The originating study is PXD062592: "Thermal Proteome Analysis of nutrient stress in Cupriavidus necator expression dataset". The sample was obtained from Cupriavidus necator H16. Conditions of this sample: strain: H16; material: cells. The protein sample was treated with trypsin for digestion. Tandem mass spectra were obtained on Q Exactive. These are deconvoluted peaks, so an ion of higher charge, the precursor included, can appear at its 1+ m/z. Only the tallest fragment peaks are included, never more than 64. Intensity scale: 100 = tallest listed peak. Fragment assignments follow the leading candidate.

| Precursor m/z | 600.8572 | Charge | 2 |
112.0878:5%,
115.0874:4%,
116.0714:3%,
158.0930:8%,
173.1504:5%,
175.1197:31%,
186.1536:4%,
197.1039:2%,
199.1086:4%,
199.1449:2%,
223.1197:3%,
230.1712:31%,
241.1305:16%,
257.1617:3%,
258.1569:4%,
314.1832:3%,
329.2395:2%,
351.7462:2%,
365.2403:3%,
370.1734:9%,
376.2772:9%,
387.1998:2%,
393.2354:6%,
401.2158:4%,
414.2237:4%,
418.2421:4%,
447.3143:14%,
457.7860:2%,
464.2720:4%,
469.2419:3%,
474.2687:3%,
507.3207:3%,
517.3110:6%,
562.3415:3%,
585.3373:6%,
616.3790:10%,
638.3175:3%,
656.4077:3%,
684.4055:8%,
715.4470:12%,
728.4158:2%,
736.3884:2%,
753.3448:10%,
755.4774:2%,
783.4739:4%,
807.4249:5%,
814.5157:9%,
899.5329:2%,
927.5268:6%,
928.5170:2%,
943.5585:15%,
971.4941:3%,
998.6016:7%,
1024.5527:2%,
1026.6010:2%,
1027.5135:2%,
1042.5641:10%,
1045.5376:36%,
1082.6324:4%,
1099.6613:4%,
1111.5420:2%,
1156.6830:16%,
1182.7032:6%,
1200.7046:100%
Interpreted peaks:
175.12 → y1+ +R
418.24 → y4+ +SGV
517.31 → y5+ +V
616.38 → y6+ +V
715.45 → y7+ +V
814.52 → y8+ +V
943.56 → y9+ +E
1099.66 → y10+ +R
258.16 → b2+ +TR
387.20 → b3+ +E
585.34 → b5+ +VV
684.41 → b6+ +V
783.47 → b7+ +V
927.53 → b9+ +SG
464.27 → b9++
1026.60 → b10+ +V
158.09 → y1-NH3+
257.16 → y2-NH3+
314.18 → y3-NH3+
401.22 → y4-NH3+
1082.63 → y10-NH3+
241.13 → b2-NH3+
370.17 → b3-NH3+
469.24 → b4-NH3+
656.41 → a6+
755.48 → a7+
899.53 → a9+
998.60 → a10+
1200.70 → parent+
112.09 → Imm-R-NH3
Assignment: TREVVVVSGVR, probability 99%
Modified residues: none
Precursor mass error: +1.0 ppm
Backbone bonds with an ion: 9 of 10
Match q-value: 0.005
Source protein: Beta-ketothiolase BktB (bktB, Q0KBP1)
Location: 2-12
Order not fixed by the main ion series: S8-G9